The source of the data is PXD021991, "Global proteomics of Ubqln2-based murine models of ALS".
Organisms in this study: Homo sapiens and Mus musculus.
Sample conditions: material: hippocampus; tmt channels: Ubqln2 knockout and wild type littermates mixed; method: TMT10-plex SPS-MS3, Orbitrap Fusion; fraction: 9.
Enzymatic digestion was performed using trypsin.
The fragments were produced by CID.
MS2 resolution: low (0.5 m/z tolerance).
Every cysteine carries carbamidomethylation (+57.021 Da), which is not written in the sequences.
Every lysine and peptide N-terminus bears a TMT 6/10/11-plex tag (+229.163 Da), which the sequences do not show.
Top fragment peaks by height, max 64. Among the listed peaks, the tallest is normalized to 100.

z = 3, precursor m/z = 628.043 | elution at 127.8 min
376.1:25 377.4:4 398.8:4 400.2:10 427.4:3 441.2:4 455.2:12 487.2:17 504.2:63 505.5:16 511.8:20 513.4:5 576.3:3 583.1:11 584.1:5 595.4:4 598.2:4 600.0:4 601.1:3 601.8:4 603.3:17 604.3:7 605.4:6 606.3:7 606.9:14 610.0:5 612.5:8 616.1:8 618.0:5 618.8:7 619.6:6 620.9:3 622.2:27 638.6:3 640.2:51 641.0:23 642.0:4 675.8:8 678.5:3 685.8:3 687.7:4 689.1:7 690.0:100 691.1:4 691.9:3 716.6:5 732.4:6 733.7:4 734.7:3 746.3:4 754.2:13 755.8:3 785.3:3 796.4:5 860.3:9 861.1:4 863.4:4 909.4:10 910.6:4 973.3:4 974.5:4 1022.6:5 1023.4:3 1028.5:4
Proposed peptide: GIPANNIIQEVQK 99%
Modifications: only the fixed ones | Share of listed intensity explained: 62% | Backbone bonds with an ion: 8 of 12 | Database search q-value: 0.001 | Residues whose order the peaks leave open: G1-I2, P3-N6
Fragment matches: 376.1 (y(1)), 400.2 (b(2)), 455.2 (b(7)^2), 487.2 (y(6)^2), 504.2 (y(2)), 511.8 (b(8)^2), 603.3 (y(3)), 604.3 (y(3) isotope), 622.2 (precursor-H2O^3), 640.2 (b(10)^2), 690.0 (b(11)^2), 732.4 (y(4)), 754.2 (b(12)^2), 796.4 (b(6)), 860.3 (y(5)), 861.1 (y(5) isotope), 909.4 (b(7)), 910.6 (b(7) isotope), 1022.6 (b(8)), 1023.4 (b(8) isotope)